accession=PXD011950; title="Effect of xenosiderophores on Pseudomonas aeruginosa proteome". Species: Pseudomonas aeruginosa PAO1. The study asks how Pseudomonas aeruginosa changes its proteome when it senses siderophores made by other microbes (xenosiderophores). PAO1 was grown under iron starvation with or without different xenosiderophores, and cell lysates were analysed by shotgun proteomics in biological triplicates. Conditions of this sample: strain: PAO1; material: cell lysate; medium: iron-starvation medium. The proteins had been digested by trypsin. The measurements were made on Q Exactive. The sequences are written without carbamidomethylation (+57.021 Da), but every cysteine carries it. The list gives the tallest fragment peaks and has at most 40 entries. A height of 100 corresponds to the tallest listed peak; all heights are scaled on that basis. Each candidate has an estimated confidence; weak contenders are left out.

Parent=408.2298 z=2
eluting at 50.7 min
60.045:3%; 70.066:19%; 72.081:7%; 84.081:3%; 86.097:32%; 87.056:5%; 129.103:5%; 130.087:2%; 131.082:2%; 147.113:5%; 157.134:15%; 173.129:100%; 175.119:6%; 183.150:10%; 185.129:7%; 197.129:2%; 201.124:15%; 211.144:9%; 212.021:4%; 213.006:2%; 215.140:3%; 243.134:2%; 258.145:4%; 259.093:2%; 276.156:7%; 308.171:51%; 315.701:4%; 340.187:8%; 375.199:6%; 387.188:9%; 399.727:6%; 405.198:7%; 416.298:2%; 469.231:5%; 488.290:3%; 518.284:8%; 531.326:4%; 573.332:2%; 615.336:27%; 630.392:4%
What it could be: {"SLPLEEK": "99%"}
Mods: none
Error: +1.7 ppm
Matched intensity: 81%
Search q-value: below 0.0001
From protein: Acyl-homoserine lactone acylase PvdQ (pvdQ, Q9I194)
Residues: 313-319
Species: Pseudomonas aeruginosa
Residues the ladder does not order: S1-L2
What each peak is:
60.05: a1
70.07: immonium P
84.08: immonium K-NH3
86.10: immonium L/I
129.10: y1-H2O
130.09: y1-NH3
147.11: y1
173.13: a2
183.15: int LP-CO
201.12: b2
211.14: int LP
215.14: int LE-CO
243.13: int LE
258.15: y2-H2O
259.09: int EE
276.16: y2
308.17: y5^2
340.19: int PLE
387.19: y3-H2O
405.20: y3
469.23: int PLEE
518.28: y4
615.34: y5